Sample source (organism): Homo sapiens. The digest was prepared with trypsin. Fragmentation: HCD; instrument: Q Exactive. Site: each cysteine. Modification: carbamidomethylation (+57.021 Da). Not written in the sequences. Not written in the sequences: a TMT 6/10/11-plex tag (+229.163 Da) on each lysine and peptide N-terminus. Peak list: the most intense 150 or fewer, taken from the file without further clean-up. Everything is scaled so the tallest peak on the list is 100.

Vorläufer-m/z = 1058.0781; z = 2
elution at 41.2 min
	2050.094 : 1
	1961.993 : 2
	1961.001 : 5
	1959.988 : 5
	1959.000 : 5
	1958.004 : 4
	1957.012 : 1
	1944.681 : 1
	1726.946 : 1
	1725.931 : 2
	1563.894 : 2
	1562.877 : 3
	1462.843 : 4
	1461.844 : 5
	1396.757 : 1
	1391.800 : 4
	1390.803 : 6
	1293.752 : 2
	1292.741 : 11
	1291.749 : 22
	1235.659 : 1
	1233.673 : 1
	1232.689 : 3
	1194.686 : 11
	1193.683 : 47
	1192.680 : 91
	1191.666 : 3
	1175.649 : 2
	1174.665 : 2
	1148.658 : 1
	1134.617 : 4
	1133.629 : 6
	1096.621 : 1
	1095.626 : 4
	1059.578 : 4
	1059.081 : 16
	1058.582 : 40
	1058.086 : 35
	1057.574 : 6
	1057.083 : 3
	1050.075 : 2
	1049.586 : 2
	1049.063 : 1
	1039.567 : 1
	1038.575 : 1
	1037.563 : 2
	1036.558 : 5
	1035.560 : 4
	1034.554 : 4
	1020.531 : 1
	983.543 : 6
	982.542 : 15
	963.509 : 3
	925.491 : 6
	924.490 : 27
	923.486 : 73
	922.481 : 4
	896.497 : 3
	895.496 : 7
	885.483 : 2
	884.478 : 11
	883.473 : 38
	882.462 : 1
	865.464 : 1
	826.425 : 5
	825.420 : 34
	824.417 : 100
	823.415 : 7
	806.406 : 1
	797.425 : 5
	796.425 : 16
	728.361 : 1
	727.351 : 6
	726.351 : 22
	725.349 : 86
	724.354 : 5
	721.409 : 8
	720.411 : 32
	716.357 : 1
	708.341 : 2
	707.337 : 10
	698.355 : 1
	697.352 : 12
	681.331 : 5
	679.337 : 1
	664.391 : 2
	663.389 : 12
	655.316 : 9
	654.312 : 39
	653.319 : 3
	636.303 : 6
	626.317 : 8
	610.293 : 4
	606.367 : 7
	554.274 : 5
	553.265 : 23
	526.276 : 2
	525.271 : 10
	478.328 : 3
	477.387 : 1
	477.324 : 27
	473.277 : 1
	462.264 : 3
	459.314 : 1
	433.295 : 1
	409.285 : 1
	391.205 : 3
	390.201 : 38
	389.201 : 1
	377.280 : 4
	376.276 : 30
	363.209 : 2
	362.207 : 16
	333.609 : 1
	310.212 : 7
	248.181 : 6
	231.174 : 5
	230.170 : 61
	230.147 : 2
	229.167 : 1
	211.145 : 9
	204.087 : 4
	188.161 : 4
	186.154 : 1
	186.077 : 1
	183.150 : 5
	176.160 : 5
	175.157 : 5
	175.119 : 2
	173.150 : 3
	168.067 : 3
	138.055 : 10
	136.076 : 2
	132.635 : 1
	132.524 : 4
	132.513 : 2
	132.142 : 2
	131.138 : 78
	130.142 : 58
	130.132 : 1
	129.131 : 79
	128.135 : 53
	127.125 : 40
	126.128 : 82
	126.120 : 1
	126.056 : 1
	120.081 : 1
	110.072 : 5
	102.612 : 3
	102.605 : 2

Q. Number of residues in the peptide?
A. It contains 15 residues.

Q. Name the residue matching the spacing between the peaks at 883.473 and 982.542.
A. The interval measures 99.069 and matches valine (V), residue mass 99.068.

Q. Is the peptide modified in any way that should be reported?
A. No modification to report.

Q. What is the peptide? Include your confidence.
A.
* CYTAVVPLVYGGETK | secure, 99%

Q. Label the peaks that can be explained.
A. 376.276 = y_1, 477.324 = y_2, 606.367 = y_3, 663.389 = y_4, 720.411 = y_5, 883.473 = y_6, 982.542 = y_7, 1095.626 = y_8, 1192.680 = y_9, 1291.749 = y_10, 1390.803 = y_11, 1461.844 = y_12, 390.201 = b_1, 553.265 = b_2, 654.312 = b_3, 725.349 = b_4, 824.417 = b_5, 923.486 = b_6, 1020.531 = b_7, 1133.629 = b_8, 1232.689 = b_9, 459.314 = y_2-H2O, 865.464 = y_6-H2O, 1174.665 = y_9-H2O, 1175.649 = y_9-NH3, 636.303 = b_3-H2O, 707.337 = b_4-H2O, 806.406 = b_5-H2O, 362.207 = a_1, 525.271 = a_2, 626.317 = a_3, 697.352 = a_4, 796.425 = a_5, 895.496 = a_6, 1058.086 = p++, 183.150 = internal-PL-CO, 211.145 = internal-PL, 310.212 = internal-VPL, 473.277 = internal-PLVY, 136.076 = Y immonium, 230.170 = intact tag, 126.120 = reporter, 126.128 = reporter, 127.125 = reporter, 128.135 = reporter, 129.131 = reporter, 130.132 = reporter, 130.142 = reporter, 131.138 = reporter, 132.142 = reporter isotope, 231.174 = intact tag isotope, 363.209 = a_1 isotope, 377.280 = y_1 isotope, 391.205 = b_1 isotope, 478.328 = y_2 isotope, 526.276 = a_2 isotope, 655.316 = b_3 isotope, 664.391 = y_4 isotope, 698.355 = a_4 isotope, 708.341 = b_4-H2O isotope, 721.409 = y_5 isotope, 726.351 = b_4 isotope, 727.351 = b_4 2nd isotope, 728.361 = b_4 3rd isotope, 797.425 = a_5 isotope, 825.420 = b_5 isotope, 826.425 = b_5 2nd isotope, 884.478 = y_6 isotope, 885.483 = y_6 2nd isotope, 896.497 = a_6 isotope, 924.490 = b_6 isotope, 925.491 = b_6 2nd isotope, 983.543 = y_7 isotope, 1058.582 = p++ isotope, 1059.081 = p++ 2nd isotope, 1059.578 = p++ 3rd isotope, 1096.621 = y_8 isotope, 1193.683 = y_9 isotope, 1194.686 = y_9 2nd isotope, 1391.800 = y_11 isotope, 1462.843 = y_12 isotope

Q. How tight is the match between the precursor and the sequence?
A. Referenced to the computed m/z of 1058.0817, the error is -3.4 ppm.

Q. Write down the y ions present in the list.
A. y1, y2, y3, y4, y5, y6, y7, y8, y9, y10, y11 and y12.

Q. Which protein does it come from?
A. Immunoglobulin J chain (JCHAIN, P01591), residues 131 to 145.

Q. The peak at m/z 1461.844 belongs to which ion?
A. The ion y_12 gives the peak at m/z 1461.844; it corresponds to the last 12 residues (AVVPLVYGGETK), charge 1+.